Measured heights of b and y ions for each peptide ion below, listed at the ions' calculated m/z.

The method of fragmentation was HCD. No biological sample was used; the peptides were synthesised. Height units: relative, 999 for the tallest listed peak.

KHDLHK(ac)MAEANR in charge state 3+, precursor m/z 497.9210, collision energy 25
175.119 <10> "y1";
266.161 <40> "b2";
316.169 <80> "b5++";
360.199 <70> "y3";
381.188 <70> "b3";
401.222 <270> "b6++";
431.216 <160> "y7++";
466.742 <190> "b7++";
489.242 <130> "y4";
494.272 <10> "b4";
499.745 <100> "y8++";
502.261 <130> "b8++";
556.287 <210> "y9++";
560.279 <310> "y5";
566.782 <40> "b9++";
613.801 <260> "y10++";
631.331 <80> "b5";
659.322 <10> "b11++";
682.330 <999> "y11++";
691.319 <270> "y6";
801.437 <10> "b6";
861.425 <90> "y7";
1111.568 <10> "y9"

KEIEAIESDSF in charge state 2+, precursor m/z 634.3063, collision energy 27
166.086 <999> "y1";
253.118 <829> "y2";
258.145 <50> "b2";
368.145 <80> "y3";
371.229 <210> "b3";
407.221 <60> "b7++";
455.177 <80> "y4";
500.271 <210> "b4";
551.767 <130> "b10++";
571.309 <440> "b5";
584.220 <180> "y5";
684.393 <939> "b6";
697.304 <90> "y6";
768.341 <30> "y7";
813.435 <519> "b7";
900.467 <210> "b8";
1015.494 <819> "b9";
1102.526 <559> "b10"

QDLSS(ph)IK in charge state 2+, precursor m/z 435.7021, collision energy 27
147.113 <999> "y1";
244.093 <240> "b2";
260.197 <460> "y2";
314.159 <270> "y5++";
357.177 <80> "b3";
427.195 <659> "y3";
514.227 <649> "y4";
627.311 <380> "y5";
742.338 <300> "y6"

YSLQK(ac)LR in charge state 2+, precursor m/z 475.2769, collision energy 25
175.119 <130> "y1";
251.103 <470> "b2";
288.203 <150> "y2";
293.687 <40> "y4++";
350.229 <509> "y5++";
364.187 <30> "b3";
393.745 <90> "y6++";
458.309 <490> "y3";
492.245 <40> "b4";
586.367 <879> "y4";
662.351 <40> "b5";
699.451 <999> "y5";
775.435 <10> "b6";
786.483 <759> "y6"

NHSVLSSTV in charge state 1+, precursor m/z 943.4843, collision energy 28
252.109 <719> "b2";
339.141 <470> "b3";
438.210 <639> "b4";
551.294 <999> "b5";
638.326 <340> "b6";
725.358 <180> "b7"

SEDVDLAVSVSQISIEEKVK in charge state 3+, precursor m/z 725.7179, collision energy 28
147.113 <60> "y1";
217.082 <769> "b2";
246.181 <40> "y2";
332.109 <979> "b3";
374.276 <30> "y3";
431.177 <120> "b4";
503.319 <60> "y4";
546.204 <120> "b5";
580.830 <70> "y10++";
630.364 <40> "y11++";
632.361 <100> "y5";
659.288 <50> "b6";
673.880 <270> "y12++";
723.414 <360> "y13++";
730.325 <50> "b7";
745.445 <60> "y6";
758.933 <539> "y14++";
815.475 <320> "y15++";
829.394 <20> "b8";
832.477 <300> "y7";
872.988 <999> "y16++";
922.522 <350> "y17++";
945.562 <180> "y8";
980.036 <979> "y18++";
1044.557 <30> "y19++";
1073.620 <80> "y9";
1160.652 <360> "y10";
1259.721 <100> "y11";
1346.753 <260> "y12";
1445.821 <60> "y13";
1516.858 <10> "y14"

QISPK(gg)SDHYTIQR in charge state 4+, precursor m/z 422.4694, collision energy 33
175.119 <200> "y1";
242.150 <50> "b2";
303.178 <350> "y2";
329.182 <30> "b3";
340.690 <20> "y5++";
378.206 <20> "b6++";
409.219 <340> "y6++";
416.262 <380> "y3";
453.565 <210> "y10+++";
466.733 <130> "y7++";
482.576 <20> "y11+++";
510.249 <509> "y8++";
517.309 <999> "y4";
631.318 <110> "y9++";
679.844 <140> "y10++";
680.373 <729> "y5";
817.432 <110> "y6";
932.458 <50> "y7";
1019.490 <100> "y8"

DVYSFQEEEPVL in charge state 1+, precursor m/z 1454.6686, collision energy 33
215.103 <854> "b2";
231.170 <291> "y2";
328.223 <999> "y3";
378.166 <999> "b3";
457.266 <145> "y4";
465.198 <818> "b4";
612.266 <200> "b5";
740.325 <309> "b6";
843.409 <36> "y7";
869.368 <490> "b7";
998.410 <127> "b8";
1127.453 <54> "b9"

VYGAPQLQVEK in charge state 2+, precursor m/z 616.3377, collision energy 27
147.113 <20> "y1";
263.139 <290> "b2";
276.155 <30> "y2";
320.160 <539> "b3";
375.224 <30> "y3";
391.198 <180> "b4";
421.243 <270> "y7++";
456.761 <40> "y8++";
485.272 <10> "y9++";
503.282 <40> "y4";
566.803 <120> "y10++";
616.366 <110> "y5";
744.425 <20> "y6";
841.478 <999> "y7";
857.452 <10> "b8";
912.515 <60> "y8";
969.536 <749> "y9";
1132.600 <70> "y10"

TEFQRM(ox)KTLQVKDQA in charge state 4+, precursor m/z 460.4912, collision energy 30
218.114 <40> "y2";
231.098 <629> "b2";
331.666 <10> "b5++";
333.140 <40> "y3";
344.201 <20> "y9+++";
378.166 <20> "b3";
384.534 <10> "b9+++";
401.227 <10> "y7++";
427.220 <40> "b10+++";
461.235 <350> "y4";
469.232 <90> "b7++";
487.933 <60> "y12+++";
519.755 <40> "b8++";
536.956 <999> "y13+++";
541.284 <150> "b13+++";
560.304 <240> "y5";
576.298 <30> "b9++";
579.970 <509> "y14+++";
583.970 <30> "b14+++";
640.327 <90> "b10++";
667.366 <50> "y11++";
688.362 <110> "y6";
689.861 <70> "b11++";
731.396 <20> "y12++";
753.909 <20> "b12++";
801.446 <50> "y7";
902.494 <30> "y8";
937.456 <10> "b7"

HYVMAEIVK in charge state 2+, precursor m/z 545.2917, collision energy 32
147.113 <999> "y1";
246.181 <270> "y2";
301.130 <779> "b2";
359.265 <150> "y3";
400.198 <170> "b3";
531.238 <150> "b4";
559.345 <70> "y5";
602.276 <440> "b5";
690.385 <230> "y6";
731.318 <809> "b6";
789.454 <609> "y7";
844.402 <569> "b7";
943.471 <160> "b8";
952.517 <490> "y8"